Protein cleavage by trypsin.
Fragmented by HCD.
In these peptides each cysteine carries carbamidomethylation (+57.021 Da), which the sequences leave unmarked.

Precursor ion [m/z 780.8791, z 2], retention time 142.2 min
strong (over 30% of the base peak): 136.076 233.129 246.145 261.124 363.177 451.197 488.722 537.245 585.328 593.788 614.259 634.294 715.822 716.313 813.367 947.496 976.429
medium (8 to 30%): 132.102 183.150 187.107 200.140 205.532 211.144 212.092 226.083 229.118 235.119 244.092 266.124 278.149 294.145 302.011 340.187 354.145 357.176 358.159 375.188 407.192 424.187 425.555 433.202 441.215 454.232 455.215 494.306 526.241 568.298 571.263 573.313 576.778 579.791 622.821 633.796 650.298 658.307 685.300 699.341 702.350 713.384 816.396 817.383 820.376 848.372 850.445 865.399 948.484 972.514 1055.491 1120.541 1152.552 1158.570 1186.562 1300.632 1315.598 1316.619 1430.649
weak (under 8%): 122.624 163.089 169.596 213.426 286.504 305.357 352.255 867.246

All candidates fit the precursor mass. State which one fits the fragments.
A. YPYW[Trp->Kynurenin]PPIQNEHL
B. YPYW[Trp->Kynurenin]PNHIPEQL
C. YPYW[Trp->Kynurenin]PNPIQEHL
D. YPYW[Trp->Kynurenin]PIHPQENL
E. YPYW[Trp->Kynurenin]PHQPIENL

E
b and y ions that find a matching peak: 8 for A, 8 for B, 8 for C, 14 for D and 20 for E.

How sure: good
Explained peaks: 132.10 y1, 136.08 imm(Y), 183.15 int(PI-CO), 211.14 int(PI), 226.08 int(EN-H2O), 229.12 y2-NH3, 233.13 a2, 235.12 int(PH), 244.09 int(EN), 246.15 y2, 261.12 b2, 266.12 int(HQ), 340.19 int(PIE), 354.15 int(YW[Trp->Kynurenin]), 357.18 y3-H2O, 358.16 y3-NH3, 363.18 int(PHQ), 375.19 y3, 424.19 b3, 451.20 int(PYW[Trp->Kynurenin]), 454.23 int(PIEN), 488.72 b7++, 537.25 b8++, 568.30 y5-NH3, 573.31 int(PHQPI), 585.33 y5, 593.79 b9++, 614.26 b4, 658.31 b10++, 699.34 y11++, 713.38 y6, 813.37 int(PYW[Trp->Kynurenin]PHQ), 820.38 a6, 848.37 b6, 850.45 y7, 947.50 y8, 976.43 b7, 1120.54 y9-NH3, 1158.57 a9, 1186.56 b9, 1300.63 y10, 1315.60 b10